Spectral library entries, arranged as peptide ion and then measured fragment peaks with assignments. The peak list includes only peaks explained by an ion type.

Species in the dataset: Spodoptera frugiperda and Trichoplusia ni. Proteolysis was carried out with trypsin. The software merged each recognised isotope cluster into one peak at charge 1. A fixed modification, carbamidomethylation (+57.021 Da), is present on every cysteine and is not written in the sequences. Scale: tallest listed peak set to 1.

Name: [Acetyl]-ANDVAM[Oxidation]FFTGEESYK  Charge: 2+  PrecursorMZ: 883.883
BEGIN PEAKS
[1325.5649, 0.49] (y11+)
[1261.5780, 0.61] (y11-CH4SO+)
[1190.5350, 0.13] (y10-CH4SO+)
[1107.4967, 0.52] (y9+)
[960.4335, 0.35] (y8+)
[813.3627, 0.25] (y7+)
[712.3118, 0.28] (y6+)
[526.2552, 0.12] (y4+)
[513.2293, 0.34] (b5+)
[442.1897, 0.53] (b4+)
[397.2112, 0.20] (y3+)
[343.1259, 1.00] (b3+)
[315.1301, 0.11] (a3+)
[230.0773, 0.50] (int ND)
[228.0979, 0.26] (b2+)
[202.0817, 0.08] (int ND-CO)
[147.1123, 0.10] (y1+)
[129.1029, 0.06] (y1-H2O+)
END PEAKS
Confidence: 99%

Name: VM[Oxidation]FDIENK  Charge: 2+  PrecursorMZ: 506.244
BEGIN PEAKS
[912.4149, 0.40] (y7+)
[848.4161, 0.44] (y7-CH4SO+)
[801.3804, 0.01] (b7-CH4SO+)
[765.3790, 1.00] (y6+)
[748.3547, 0.06] (y6-NH3+)
[747.3707, 0.02] (y6-H2O+)
[687.3348, 0.06] (b6-CH4SO+)
[622.2975, 0.01] (b5+)
[618.3102, 0.25] (y5+)
[601.2841, 0.02] (y5-NH3+)
[558.2942, 0.03] (b5-CH4SO+)
[523.2225, 0.03] (int M[Oxidation]FDI)
[509.2071, 0.06] (b4+)
[503.2836, 0.23] (y4+)
[486.2591, 0.02] (y4-NH3+)
[445.2085, 0.03] (b4-CH4SO+)
[410.1379, 0.07] (int M[Oxidation]FD)
[394.1775, 0.02] (b3+)
[390.1989, 0.14] (y3+)
[376.1891, 0.06] (int FDI)
[373.1751, 0.03] (y3-NH3+)
[372.1886, 0.10] (y3-H2O+)
[358.1606, 0.04] (int DIE)
[357.1766, 0.01] (int IEN)
[330.1816, 0.02] (b3-CH4SO+)
[295.1111, 0.04] (int M[Oxidation]F)
[267.1166, 0.05] (int M[Oxidation]F-CO)
[263.1030, 0.05] (int FD)
[261.1561, 0.33] (y2+)
[247.1114, 0.18] (b2+)
[244.1294, 0.06] (y2-NH3+)
[243.1348, 0.03] (int IE)
[229.1189, 0.02] (int DI)
[201.1237, 0.02] (int DI-CO)
[183.1131, 0.09] (b2-CH4SO+)
[147.1131, 0.07] (y1+)
[130.0866, 0.03] (y1-NH3+)
[129.1026, 0.15] (y1-H2O+)
[120.0812, 0.02] (imm(F))
END PEAKS
Confidence: 99%

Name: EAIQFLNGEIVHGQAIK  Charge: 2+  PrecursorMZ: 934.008
BEGIN PEAKS
[1425.7896, 0.83] (y13+)
[1278.7274, 0.77] (y12+)
[1165.6289, 1.00] (y11+)
[777.4142, 0.11] (y14++)
[768.9185, 0.16] (y14-NH3++)
[752.4413, 0.35] (y7+)
[653.3740, 0.54] (y6+)
[589.2971, 0.13] (b5+)
[571.2879, 0.12] (b5-H2O+)
[516.3116, 0.52] (y5+)
[442.2360, 0.10] (b4+)
[313.1888, 0.10] (int AIQ)
[296.1605, 0.12] (b3-H2O+)
[276.1350, 0.11] (int QF)
[242.1506, 0.17] (int IQ)
[201.0867, 0.17] (b2+)
[147.1125, 0.11] (y1+)
[120.0807, 0.10] (imm(F))
END PEAKS
Confidence: 99%